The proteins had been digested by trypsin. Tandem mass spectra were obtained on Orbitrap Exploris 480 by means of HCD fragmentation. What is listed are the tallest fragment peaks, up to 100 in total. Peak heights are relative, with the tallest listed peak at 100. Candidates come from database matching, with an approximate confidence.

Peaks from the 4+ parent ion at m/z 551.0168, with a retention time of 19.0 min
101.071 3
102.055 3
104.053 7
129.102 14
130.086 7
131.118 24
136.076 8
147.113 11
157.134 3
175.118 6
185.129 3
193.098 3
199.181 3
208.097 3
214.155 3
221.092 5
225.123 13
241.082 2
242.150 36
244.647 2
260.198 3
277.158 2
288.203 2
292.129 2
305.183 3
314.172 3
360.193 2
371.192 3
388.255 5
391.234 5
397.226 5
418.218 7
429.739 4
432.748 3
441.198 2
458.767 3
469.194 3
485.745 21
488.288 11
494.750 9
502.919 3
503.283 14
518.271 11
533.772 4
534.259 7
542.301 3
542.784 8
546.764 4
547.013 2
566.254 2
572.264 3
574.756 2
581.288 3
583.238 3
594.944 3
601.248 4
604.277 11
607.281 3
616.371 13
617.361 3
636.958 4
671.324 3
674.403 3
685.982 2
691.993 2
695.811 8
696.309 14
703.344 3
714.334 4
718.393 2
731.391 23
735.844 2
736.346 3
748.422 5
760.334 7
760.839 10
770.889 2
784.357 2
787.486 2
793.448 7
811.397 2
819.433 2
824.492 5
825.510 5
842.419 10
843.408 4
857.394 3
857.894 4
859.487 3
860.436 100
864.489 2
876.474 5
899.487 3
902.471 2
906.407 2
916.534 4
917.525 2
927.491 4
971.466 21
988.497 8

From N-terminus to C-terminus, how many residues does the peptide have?
Peptide length = 17 residues.

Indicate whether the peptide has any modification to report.
No, nothing to report.

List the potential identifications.
RFNYDMERTKENEPPFK
Match confidence: 99%

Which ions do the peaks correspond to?
102.055 is immonium E, 104.053 is immonium M, 129.102 is y1-H2O, 130.086 is y1-NH3, 136.076 is immonium Y, 147.113 is y1, 244.647 is y4++, 277.158 is y2-NH3, 391.234 is y3, 418.218 is b3, 485.745 is y8-H2O++, 488.288 is y4, 494.750 is y8++, 546.764 is parent-NH3++++, 547.013 is parent-NH3++++ 13C, 581.288 is b4, 604.277 is b14+++, 607.281 is b9++, 671.324 is b10++, 696.309 is b5, 714.334 is y6-NH3, 735.844 is b11++, 736.346 is b11++ 13C, 784.357 is b12-NH3++, 842.419 is y7-H2O, 857.394 is b13++, 857.894 is b13++ 13C, 988.497 is y8
Probably co-isolated: LQEDIDQIK/2 at m/z 551.30, with 242.150 is b2, 260.198 is y2, 371.192 is b3, 388.255 is y3, 503.283 is y4, 616.371 is y5, 731.391 is y6, 860.436 is y7